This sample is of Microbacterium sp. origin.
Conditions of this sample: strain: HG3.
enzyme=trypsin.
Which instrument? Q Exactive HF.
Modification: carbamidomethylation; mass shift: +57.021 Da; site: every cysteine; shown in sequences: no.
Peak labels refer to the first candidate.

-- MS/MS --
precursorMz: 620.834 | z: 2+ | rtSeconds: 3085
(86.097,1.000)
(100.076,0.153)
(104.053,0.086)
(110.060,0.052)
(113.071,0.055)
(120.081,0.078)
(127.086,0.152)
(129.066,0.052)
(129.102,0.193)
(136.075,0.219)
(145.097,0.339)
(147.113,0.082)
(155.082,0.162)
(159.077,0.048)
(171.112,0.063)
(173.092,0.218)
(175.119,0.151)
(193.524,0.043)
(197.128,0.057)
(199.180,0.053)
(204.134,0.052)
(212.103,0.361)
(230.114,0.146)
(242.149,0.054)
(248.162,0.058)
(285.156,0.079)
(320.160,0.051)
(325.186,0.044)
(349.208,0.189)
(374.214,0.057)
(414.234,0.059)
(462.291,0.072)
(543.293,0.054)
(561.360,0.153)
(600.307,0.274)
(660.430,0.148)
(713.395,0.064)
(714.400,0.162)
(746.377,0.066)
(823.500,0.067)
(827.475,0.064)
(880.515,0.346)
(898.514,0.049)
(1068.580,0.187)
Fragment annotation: 147.113 (y1), 248.162 (y2), 349.208 (y3), 462.291 (y4), 561.360 (y5), 660.430 (y6), 823.500 (y7), 880.515 (y8), 1068.580 (y10), 173.092 (b2), 230.114 (b3), 129.102 (y1-H2O), 155.082 (b2-H2O), 212.103 (b3-H2O), 145.097 (a2), 159.077 (int. TG), 320.160 (int. GYV), 86.097 (imm(L/I)), 104.053 (imm(M)), 136.075 (imm(Y))
Putative peptide: ATGMGYVVLTTK - 0.99
Intensity explained: 68%; Cleavages seen: 10 of 11; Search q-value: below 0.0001; Order not shown by the fragments: A1-T2
Likely co-fragmented peptide: GAITALIGPNGAGK (2+, m/z 620.36): 129.066 (b2), 204.134 (y2), 242.149 (b3), 414.234 (b5), 543.293 (y6), 600.307 (y7), 713.395 (y8)